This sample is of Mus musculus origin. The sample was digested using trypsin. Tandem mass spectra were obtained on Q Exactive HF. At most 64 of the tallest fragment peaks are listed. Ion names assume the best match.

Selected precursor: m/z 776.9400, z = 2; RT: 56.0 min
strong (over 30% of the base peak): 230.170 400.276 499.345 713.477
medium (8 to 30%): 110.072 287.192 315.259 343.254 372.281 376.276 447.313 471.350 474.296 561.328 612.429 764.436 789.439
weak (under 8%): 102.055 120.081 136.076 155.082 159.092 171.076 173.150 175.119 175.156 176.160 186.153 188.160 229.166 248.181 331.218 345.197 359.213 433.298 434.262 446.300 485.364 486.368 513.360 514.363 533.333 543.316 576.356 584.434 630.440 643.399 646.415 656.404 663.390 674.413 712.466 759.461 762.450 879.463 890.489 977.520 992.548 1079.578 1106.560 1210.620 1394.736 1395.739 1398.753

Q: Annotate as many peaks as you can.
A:
mz,ion
376.276,y1+ +K(+229.16)
447.313,y2+ +A
576.356,y3+ +E
663.390,y4+ +S
764.436,y5+ +T
879.463,y6+ +D
992.548,y7+ +I
1079.578,y8+ +S
1210.620,y9+ +M
343.254,b1+ +(+229.16)-I
474.296,b2+ +M
561.328,b3+ +S
674.413,b4+ +I
789.439,b5+ +D
890.489,b6+ +T
977.520,b7+ +S
1106.560,b8+ +E
543.316,b3-H2O+
656.404,b4-H2O+
315.259,a1+
446.300,a2+
533.333,a3+
646.415,a4+
102.055,E immonium
230.170,intact tag

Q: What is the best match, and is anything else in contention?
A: (+229.16)-IMSIDTSEAK(+229.16) [0.99]

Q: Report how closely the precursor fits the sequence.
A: The deviation from the calculated m/z of 776.9365 is +4.5 ppm.

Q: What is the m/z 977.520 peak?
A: The ion b7+ gives the peak at m/z 977.520; it corresponds to the first 7 residues (IMSIDTS), charge 1+.

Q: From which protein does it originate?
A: Xanthine dehydrogenase/oxidase (Xdh, Q00519), residues 620 to 629.

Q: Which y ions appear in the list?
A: y1, y2, y3, y4, y5, y6, y7, y8 and y9.